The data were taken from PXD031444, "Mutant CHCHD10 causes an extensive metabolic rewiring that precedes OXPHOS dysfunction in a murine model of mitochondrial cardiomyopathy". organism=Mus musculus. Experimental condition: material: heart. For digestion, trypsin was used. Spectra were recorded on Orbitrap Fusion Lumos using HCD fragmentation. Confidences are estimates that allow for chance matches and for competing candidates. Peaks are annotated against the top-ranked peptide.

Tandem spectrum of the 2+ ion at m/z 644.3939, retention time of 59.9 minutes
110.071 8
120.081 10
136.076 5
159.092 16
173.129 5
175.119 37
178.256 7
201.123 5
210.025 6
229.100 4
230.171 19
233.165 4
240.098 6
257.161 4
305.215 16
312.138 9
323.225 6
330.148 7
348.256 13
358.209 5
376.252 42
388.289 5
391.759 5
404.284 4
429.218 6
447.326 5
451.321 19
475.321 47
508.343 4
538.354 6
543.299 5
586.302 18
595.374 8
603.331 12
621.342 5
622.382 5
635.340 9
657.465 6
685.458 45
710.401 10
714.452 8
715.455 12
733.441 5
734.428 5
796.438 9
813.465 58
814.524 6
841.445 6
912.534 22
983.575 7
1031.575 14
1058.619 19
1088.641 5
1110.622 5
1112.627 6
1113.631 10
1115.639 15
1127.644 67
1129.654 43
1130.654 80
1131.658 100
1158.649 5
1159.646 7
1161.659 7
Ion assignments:
813.47: y7
475.32: b2
685.46: b4
376.25: b1
175.12: y1
912.53: y8
586.30: y5-NH3
305.22: tag ion
348.26: a1
603.33: y5
312.14: internal PMT-H2O
796.44: y7-NH3
330.15: internal PMT
429.22: internal PMTV
657.47: a4
447.33: a2
358.21: y3-NH3
257.16: y2-NH3
Best match: [+304.2071]-AVPLPMTVR, 99%
Mods: a TMTpro tag on the N-terminus
Chemical formula: C52[13C]7H103N13[15N]2O14S
Theoretical neutral mass: 1286.7705 Da
Backbone bonds with an ion: 4 of 8
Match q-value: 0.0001
Residues the ladder does not order: P3-L4, P5-V8